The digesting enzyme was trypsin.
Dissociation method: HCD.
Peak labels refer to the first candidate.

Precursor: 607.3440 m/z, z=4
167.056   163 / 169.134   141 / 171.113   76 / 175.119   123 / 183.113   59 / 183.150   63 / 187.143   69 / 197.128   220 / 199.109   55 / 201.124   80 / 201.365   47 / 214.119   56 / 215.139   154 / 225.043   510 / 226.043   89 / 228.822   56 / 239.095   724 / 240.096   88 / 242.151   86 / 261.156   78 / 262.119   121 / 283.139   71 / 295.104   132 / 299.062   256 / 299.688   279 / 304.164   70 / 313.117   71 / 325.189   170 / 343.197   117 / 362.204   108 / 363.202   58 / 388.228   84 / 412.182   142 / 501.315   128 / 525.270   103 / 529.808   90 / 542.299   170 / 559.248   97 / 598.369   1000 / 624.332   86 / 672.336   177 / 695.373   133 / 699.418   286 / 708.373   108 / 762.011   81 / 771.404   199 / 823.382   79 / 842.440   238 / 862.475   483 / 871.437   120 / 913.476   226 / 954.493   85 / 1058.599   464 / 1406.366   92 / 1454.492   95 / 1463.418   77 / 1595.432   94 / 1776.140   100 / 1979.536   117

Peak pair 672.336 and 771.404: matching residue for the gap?
They sit 99.068 apart, and that matches valine (V) (residue mass 99.068).

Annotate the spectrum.
internal-PV-CO (169.134), internal-VA (171.113), y1 (175.119), internal-LT-CO (187.143), internal-PV (197.128), internal-TP (199.109), internal-NV (214.119), internal-LT (215.139), internal-VAA (242.151), internal-PNA (283.139), y5^2 (299.688), internal-PLN (325.189), internal-GALT (343.197), y3 (388.228), internal-PNAE (412.182), y4 (501.315), internal-PNAEL (525.270), y9^2 (529.808), b5 (559.248), y5 (598.369), internal-PNAELV (624.332), b6 (672.336), y6 (699.418), b7 (771.404), b8 (842.440), y7 (862.475), b9 (913.476), y9 (1058.599)

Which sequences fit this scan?
  FPNAELVAALGALTPVYTPLNVR (0.98)

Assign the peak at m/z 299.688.
The ion y5^2 gives the peak at m/z 299.688; it corresponds to the last 5 residues (PLNVR), charge 2+.

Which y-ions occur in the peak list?
y1, y3, y4, y5, y6, y7 and y9.

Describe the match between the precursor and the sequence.
The computed m/z is 607.3415; the error is therefore +4.1 ppm.

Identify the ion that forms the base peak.
The ion observed at m/z 598.369 is y5. It represents the last 5 residues (PLNVR), charge 1+.